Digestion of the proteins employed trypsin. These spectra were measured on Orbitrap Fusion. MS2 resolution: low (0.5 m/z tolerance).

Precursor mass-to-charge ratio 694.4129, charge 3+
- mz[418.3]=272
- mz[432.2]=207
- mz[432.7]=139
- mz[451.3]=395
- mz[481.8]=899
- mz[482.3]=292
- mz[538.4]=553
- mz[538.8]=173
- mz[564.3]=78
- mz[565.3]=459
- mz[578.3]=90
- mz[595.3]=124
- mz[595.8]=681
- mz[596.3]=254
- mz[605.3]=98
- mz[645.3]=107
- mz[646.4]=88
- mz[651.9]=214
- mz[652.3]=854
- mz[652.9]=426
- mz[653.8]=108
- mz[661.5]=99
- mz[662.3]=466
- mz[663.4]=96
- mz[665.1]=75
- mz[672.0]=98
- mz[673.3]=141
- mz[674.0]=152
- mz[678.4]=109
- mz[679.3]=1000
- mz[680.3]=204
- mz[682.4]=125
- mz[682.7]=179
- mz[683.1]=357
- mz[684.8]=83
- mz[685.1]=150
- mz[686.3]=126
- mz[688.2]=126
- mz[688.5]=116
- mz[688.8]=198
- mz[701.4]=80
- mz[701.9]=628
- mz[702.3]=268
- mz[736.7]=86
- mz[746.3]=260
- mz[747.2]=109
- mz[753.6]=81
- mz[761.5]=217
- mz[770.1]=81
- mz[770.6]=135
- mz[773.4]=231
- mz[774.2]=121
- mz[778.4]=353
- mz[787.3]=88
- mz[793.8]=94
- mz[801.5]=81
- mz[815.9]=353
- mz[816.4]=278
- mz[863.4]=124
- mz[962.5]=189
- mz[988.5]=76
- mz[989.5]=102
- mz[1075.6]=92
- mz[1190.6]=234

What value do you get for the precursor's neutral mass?
With 1.00728 as the proton mass, (m/z − 1.00728) × 3 = 2080.217 Da.

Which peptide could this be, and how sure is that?
(tmtpro)-IPYNAVLDLVNNK(tmtpro) (confidence 0.99)

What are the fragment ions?
418.3 -> b1; 451.3 -> y1; 481.8 -> b6²⁺; 538.4 -> b7²⁺; 565.3 -> y2; 595.8 -> b8²⁺; 645.3 -> y9²⁺; 652.3 -> b9²⁺; 662.3 -> y3-NH3; 663.4 -> y3-NH3+i; 678.4 -> b3; 679.3 -> y3; 680.3 -> y3+i; 688.5 -> precursor-H2O³⁺; 701.9 -> b10²⁺; 778.4 -> y4; 815.9 -> b12²⁺; 863.4 -> b5; 962.5 -> b6; 988.5 -> y6-H2O; 989.5 -> y6-NH3; 1075.6 -> b7; 1190.6 -> b8

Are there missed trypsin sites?
No site was missed.

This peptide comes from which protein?
Sulfhydryl oxidase (QSOX2, F7AGY8), residues 389 to 401 (other genes whose proteins hold it: 1).